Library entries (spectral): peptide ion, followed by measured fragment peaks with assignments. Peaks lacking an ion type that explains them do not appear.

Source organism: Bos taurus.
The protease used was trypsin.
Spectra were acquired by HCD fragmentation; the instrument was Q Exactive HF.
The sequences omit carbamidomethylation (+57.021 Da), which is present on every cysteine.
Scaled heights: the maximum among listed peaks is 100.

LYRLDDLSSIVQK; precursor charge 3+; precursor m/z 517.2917
1) 147.113; 36 y1
2) 257.160; 23 y2-18
3) 258.145; 40 y2-17
4) 275.172; 22 y2
5) 374.241; 45 y3
6) 487.323; 21 y4
7) 574.356; 43 y5
8) 661.387; 63 y6
9) 776.392; 100 b6
10) 889.475; 25 b7
Posterior probability: 99%

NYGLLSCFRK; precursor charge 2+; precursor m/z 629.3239
1) 143.117; 5 GL-28 internal
2) 171.112; 4 GL internal
3) 250.119; 100 a2
4) 261.086; 10 b2-17
5) 278.113; 58 b2
6) 284.196; 3 GLL internal
7) 303.213; 5 y2
8) 318.108; 8 b3-17
9) 334.175; 9 YGL internal
10) 335.135; 60 b3
11) 420.224; 5 a4
12) 431.191; 3 b4-17
13) 448.218; 11 b4
14) 450.282; 4 y3
15) 490.772; 4 y8^2
16) 572.299; 5 y9^2
17) 610.309; 14 y4
18) 680.320; 3 y5-17
19) 697.346; 56 y5
20) 810.428; 54 y6
21) 923.518; 12 y7
22) 963.504; 4 y8-17
23) 980.532; 78 y8
Posterior probability: 99%

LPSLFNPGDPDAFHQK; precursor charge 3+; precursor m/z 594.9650
1) 147.113; 38 y1
2) 183.150; 18 a2
3) 257.161; 13 y2-18
4) 258.144; 22 y2-17
5) 270.108; 100 PGD internal
6) 280.165; 26 b3-18
7) 284.124; 17 PDA internal
8) 298.177; 30 b3
9) 412.228; 25 y3
10) 421.711; 26 y7^2
11) 445.245; 14 PSLF internal
12) 559.289; 19 y4
13) 630.341; 38 y5
14) 655.347; 17 b6-17
15) 672.373; 55 b6
16) 745.359; 37 y6
17) 842.412; 86 y7
18) 941.464; 14 b9
19) 1111.517; 20 y10
Posterior probability: 98%

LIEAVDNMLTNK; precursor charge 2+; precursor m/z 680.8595
1) 147.113; 10 y1
2) 187.146; 8 LT-28 internal
3) 199.180; 100 a2
4) 201.086; 5 EA internal
5) 215.140; 8 LT internal
6) 227.176; 44 b2
7) 261.156; 8 y2
8) 314.173; 8 IEA internal
9) 356.218; 11 b3
10) 362.204; 17 y3
11) 427.258; 7 b4
12) 475.287; 7 y4
13) 720.372; 5 y6
14) 835.403; 19 y7
15) 934.468; 15 y8
16) 1005.498; 20 y9
17) 1116.541; 7 y10-18
18) 1134.546; 37 y10
Posterior probability: 99%